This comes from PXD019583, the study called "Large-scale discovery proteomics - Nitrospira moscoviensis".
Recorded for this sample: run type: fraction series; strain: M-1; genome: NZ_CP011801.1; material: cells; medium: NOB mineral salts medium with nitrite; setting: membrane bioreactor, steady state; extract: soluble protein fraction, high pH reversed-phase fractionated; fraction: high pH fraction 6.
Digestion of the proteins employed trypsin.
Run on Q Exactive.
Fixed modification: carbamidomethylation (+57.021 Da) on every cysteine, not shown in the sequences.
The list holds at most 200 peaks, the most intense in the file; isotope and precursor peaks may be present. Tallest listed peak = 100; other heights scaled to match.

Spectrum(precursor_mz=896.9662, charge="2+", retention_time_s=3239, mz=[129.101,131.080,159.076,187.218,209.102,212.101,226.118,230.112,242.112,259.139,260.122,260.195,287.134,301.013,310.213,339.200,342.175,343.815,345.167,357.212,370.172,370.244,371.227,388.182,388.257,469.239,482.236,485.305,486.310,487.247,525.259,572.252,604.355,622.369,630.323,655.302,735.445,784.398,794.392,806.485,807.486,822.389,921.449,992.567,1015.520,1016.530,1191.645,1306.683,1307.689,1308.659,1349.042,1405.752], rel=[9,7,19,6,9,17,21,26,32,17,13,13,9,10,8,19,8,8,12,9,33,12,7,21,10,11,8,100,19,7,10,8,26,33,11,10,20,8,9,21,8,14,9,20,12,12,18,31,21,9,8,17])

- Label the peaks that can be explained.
  y1-H2O	129.101
a2	131.080
b2	159.076
int(TQ-H2O)	212.101
int(PQ)	226.118
int(TQ)	230.112
b3-H2O	242.112
b3	260.122
y2	260.195
int(GTQ)	287.134
int(PQL)	339.200
b4-H2O	370.172
y3-H2O	370.244
y3-NH3	371.227
b4	388.182
y3	388.257
b5-H2O	469.239
y4	485.305
y4 13C	486.310
b5	487.247
y5	622.369
b7-H2O	655.302
y6	735.445
y7	806.485
y7 13C	807.486
y8	992.567
y10	1191.645
y11	1306.683
y11 13C	1307.689
y12	1405.752

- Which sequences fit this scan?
  TGTQVDAQWAIHPQLK
P(correct): 0.99

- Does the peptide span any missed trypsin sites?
  The peptide contains none.